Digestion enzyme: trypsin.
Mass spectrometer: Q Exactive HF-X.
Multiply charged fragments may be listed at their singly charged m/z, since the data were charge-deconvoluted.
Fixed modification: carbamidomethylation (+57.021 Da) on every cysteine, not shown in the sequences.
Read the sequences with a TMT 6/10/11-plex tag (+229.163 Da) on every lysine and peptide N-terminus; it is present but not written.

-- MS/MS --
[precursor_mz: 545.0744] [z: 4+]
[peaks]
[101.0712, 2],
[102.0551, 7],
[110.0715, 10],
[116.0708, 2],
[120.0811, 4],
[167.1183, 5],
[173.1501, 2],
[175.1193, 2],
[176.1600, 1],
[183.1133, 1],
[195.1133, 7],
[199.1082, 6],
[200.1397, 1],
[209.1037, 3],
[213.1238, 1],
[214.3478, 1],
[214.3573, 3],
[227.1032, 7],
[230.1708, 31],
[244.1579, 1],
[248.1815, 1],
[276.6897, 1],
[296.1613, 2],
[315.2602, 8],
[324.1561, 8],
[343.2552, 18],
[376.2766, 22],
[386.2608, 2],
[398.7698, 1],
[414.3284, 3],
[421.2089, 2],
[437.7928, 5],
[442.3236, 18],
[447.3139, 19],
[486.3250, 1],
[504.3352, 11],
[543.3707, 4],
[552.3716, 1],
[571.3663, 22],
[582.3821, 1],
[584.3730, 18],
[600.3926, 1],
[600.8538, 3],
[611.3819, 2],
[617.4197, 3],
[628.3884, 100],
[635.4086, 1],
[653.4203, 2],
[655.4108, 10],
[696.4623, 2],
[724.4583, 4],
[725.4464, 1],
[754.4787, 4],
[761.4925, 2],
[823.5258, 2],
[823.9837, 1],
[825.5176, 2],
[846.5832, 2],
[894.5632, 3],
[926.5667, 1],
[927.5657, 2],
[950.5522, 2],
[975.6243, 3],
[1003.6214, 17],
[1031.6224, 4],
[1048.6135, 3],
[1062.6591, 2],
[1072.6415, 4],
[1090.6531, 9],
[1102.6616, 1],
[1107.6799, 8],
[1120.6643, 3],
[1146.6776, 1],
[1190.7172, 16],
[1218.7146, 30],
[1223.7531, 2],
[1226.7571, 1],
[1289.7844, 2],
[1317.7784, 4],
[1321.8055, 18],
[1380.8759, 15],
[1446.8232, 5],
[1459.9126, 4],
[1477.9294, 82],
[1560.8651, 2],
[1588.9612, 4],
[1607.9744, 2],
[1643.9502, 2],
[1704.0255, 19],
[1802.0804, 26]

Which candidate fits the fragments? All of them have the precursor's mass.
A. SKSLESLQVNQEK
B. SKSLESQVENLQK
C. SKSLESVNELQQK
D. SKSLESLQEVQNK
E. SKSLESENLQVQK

Result: B, SKSLESQVENLQK.

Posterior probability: 99%
Identified fragments: 230.1708 = intact tag, 1218.7146 = b7, 376.2766 = y1, 1003.6214 = b5, 1190.7172 = a7, 504.3352 = y2, 1090.6531 = b6, 102.0551 = imm. E, 437.7928 = b4^2+, 1446.8232 = b9, 1072.6415 = b6-H2O, 1317.7784 = b8, 617.4197 = y3, 600.8538 = b7-H2O^2+, 975.6243 = a5, 1560.8651 = b10, 1062.6591 = a6, 101.0712 = imm. Q, 761.4925 = b3, 1289.7844 = a8, 600.3926 = y3-NH3, 244.1579 = y2-NH3^2+, 486.3250 = y2-H2O